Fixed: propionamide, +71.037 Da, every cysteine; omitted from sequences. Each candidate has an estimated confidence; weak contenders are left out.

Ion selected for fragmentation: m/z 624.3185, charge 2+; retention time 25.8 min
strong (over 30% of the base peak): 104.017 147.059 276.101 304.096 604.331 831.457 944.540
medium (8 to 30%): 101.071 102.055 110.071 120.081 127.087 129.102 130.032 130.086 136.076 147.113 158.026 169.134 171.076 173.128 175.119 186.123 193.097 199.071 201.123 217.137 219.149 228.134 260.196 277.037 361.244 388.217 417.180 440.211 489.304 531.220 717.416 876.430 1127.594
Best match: CEININ(+0.98)GATLK (0.99)
Modifications: deamidation on N6
Molecular formula: C52H90N14O19S
Theoretical neutral mass: 1246.6227 Da
Error: -0.2 ppm
Intensity explained: 54%
Bonds covered: 8 of 10
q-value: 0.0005
Organism: Homo sapiens
Precursor neutral mass: 1246.622 Da
Residues whose order the peaks leave open: C1-E2, G7-A8
What each peak is: imm E at 102.055, y1-H2O at 129.102, y1-NH3 at 130.086, a1 at 147.059, y1 at 147.113, int IN at 228.134, y2 at 260.196, a2 at 276.101, b2 at 304.096, y3 at 361.244, b3 at 417.180, y5 at 489.304, b4 at 531.220, y6 at 604.331, y7 at 717.416, y8 at 831.457, y9 at 944.540

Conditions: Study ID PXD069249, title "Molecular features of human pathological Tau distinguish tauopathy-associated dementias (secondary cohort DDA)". This one is from Homo sapiens. Pathological Tau was isolated from post-mortem brain tissue of people with different tauopathies to find disease-specific molecular features. This subset compares progressive supranuclear palsy, corticobasal degeneration and Pick's disease in one brain region (Brodmann area 39). Brain homogenised, sarkosyl-insoluble fraction isolated, FASP digestion with trypsin, C18 desalting; nanoLC (120 min gradient, C18) on Q Exactive, label-free DDA with HCD. Proteolysis: trypsin. Measured on Q Exactive HF (HCD).